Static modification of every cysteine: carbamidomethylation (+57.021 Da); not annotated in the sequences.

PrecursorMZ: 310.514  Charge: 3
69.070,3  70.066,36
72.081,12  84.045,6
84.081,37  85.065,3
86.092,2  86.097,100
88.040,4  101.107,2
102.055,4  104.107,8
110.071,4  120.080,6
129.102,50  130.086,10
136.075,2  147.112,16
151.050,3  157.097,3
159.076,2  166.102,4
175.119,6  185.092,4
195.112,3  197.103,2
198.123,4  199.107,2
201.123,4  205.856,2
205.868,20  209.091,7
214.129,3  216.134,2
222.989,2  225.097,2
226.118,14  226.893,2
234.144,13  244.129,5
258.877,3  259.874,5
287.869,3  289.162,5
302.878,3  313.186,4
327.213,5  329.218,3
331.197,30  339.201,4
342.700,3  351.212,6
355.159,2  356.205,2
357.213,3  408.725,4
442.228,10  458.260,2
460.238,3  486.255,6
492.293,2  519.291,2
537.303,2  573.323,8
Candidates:
  LDKLEPSK (prob. 99%)
Monoisotopic mass: 928.5229 Da | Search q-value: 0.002 | Protein: ATP synthase F(1) complex subunit alpha, mitochondrial (Atp5f1a, Q03265) | Residues: 496-503 | Observed mass: 928.520 Da | Peptide ends: one end was not made by the enzyme | Stretches of unproven order: none
Peak labels:
70.07 → imm(P)
84.05 → imm(E-H2O)
84.08 → imm(K-NH3)
86.10 → imm(L/I)
88.04 → imm(D)
101.11 → imm(K)
102.06 → imm(E)
129.10 → y1-H2O
130.09 → y1-NH3
147.11 → y1
157.10 → y3-H2O++
166.10 → y3++
185.09 → int(PS)
201.12 → a2
216.13 → y2-H2O
234.14 → y2
244.13 → int(DK)
313.19 → y3-H2O
329.22 → a3
331.20 → y3
339.20 → b3-H2O
342.70 → y6-NH3++
351.21 → y6++
357.21 → b3
408.73 → y7++
442.23 → y4-H2O
460.24 → y4
486.26 → int(DKLE)
573.32 → y5

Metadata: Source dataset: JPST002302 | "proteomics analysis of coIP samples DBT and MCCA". Taxonomy: Mus musculus. Sample conditions: treatment: anti-MCCA antibody pull-down. Digested with trypsin. The mass spectrometer used was Q Exactive, with HCD as the fragmentation method.